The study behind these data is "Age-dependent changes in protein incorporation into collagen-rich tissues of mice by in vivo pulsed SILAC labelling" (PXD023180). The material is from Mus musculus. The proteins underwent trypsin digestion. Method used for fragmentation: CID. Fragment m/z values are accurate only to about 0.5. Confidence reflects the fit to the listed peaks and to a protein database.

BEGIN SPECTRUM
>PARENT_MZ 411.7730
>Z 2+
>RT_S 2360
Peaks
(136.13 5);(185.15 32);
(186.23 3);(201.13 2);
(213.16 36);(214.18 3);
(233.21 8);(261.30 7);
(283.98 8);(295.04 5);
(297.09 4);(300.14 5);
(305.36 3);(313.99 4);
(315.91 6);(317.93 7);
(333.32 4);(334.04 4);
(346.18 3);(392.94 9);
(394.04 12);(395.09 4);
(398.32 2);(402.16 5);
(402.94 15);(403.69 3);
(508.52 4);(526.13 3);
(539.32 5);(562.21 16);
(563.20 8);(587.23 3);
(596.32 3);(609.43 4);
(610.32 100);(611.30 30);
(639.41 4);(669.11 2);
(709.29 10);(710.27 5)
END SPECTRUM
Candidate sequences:
1) LVSLIGSK[+6.0201] (confidence 90%)
Modified residues: a heavy SILAC label on K8
Elemental formula: C31[13C]6H69N9O11
Mass error: -0.4 ppm
Cleavages seen: 4 of 7
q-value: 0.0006
Protein: Proteasome subunit alpha type-1 (Psma1, Q9R1P4)
Organism: Mus musculus
Precursor neutral mass: 821.531 Da
Order taken from the database: G6-K8
Fragment ions:
y1-NH3	136.13
a2	185.15
b2	213.16
y3	297.09
b3	300.14
precursor-H2O²⁺	402.94
y6	610.32
y6 isotope	611.30
y7	709.29
y7 isotope	710.27